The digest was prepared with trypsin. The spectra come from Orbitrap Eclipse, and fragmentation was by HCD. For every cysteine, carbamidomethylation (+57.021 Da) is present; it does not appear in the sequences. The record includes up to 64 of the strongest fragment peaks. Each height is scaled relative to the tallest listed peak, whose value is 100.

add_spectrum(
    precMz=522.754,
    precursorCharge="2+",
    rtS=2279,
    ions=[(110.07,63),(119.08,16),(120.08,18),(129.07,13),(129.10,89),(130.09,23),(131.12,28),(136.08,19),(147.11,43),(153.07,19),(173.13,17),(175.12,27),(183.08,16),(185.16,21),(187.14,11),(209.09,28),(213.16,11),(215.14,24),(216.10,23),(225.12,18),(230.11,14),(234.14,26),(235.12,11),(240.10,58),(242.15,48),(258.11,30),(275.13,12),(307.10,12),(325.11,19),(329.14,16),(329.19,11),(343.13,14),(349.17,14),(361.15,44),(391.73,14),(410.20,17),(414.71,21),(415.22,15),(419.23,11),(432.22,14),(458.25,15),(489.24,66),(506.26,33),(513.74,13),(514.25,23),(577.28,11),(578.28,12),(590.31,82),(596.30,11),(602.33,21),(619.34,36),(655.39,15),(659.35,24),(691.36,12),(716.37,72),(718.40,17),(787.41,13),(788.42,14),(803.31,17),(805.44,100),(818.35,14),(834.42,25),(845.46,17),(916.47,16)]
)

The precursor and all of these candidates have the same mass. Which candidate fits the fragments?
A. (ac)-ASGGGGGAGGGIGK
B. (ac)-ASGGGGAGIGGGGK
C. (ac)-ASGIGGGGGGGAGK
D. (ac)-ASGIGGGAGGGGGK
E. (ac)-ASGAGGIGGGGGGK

E. Matched b and y fragment ions: 3 for A, 3 for B, 3 for C, 4 for D and 9 for E.

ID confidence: 99%
Ion assignments:
ion	m/z
y(1)-H2O	129.10
y(1)-NH3	130.09
y(1)	147.11
b(2)-H2O	183.08
internal SGA	216.10
a(3)	230.11
b(3)-H2O	240.10
b(3)	258.11
b(4)	329.14
y(6)	432.22
y(7)	489.24
y(8)	602.33
y(9)	659.35
y(10)	716.37
y(11)	787.41